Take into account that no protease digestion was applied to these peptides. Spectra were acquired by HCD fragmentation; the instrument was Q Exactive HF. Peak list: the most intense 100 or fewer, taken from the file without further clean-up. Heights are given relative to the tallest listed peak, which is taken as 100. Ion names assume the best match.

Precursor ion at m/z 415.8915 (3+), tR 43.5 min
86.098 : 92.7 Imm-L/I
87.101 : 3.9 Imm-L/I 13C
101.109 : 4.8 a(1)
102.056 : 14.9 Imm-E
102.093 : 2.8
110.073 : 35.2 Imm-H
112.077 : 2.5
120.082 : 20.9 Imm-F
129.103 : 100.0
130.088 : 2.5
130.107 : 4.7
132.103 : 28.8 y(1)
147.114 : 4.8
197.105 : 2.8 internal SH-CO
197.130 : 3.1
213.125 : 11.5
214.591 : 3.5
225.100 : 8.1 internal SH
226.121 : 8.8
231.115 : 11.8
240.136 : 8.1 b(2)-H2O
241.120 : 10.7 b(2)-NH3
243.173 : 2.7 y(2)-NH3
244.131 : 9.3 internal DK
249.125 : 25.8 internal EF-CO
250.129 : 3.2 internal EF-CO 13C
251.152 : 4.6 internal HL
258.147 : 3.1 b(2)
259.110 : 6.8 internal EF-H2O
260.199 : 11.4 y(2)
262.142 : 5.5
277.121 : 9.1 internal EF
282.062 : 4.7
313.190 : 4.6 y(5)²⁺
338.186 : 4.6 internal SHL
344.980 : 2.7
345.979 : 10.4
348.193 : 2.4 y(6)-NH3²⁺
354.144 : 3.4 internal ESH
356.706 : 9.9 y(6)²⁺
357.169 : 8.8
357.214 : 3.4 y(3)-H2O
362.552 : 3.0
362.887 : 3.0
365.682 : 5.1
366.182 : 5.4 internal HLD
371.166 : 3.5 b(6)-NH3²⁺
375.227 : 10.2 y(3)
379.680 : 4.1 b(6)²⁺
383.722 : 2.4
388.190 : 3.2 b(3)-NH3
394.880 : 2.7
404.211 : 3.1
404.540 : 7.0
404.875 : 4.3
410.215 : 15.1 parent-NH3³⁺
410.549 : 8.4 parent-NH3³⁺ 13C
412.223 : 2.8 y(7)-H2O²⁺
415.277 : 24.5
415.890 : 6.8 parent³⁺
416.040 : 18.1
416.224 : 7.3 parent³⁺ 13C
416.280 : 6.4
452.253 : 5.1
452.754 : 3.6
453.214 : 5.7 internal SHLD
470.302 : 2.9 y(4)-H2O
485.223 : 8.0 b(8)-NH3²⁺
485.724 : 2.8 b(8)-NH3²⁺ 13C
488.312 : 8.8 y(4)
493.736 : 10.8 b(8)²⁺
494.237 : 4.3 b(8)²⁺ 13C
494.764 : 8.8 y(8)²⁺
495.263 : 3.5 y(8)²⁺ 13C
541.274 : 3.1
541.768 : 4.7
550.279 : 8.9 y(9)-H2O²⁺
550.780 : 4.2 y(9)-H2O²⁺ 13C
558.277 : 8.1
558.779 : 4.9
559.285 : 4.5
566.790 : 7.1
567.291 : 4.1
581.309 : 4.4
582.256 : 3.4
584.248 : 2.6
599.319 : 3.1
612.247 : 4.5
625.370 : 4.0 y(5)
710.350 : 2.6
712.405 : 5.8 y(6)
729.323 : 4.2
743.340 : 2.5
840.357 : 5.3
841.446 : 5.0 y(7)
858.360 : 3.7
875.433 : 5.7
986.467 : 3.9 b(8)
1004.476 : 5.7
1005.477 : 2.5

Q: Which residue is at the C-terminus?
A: Leucine or isoleucine, written L/I.

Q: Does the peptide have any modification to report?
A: Negative.

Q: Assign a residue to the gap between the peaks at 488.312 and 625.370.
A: Difference 137.058, in line with histidine (H) (residue mass 137.059).

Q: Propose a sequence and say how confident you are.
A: KEFESHLDKL
P(correct): 99%

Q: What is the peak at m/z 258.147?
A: The ion b(2) gives the peak at m/z 258.147; it corresponds to the first 2 residues (KE), charge 1+.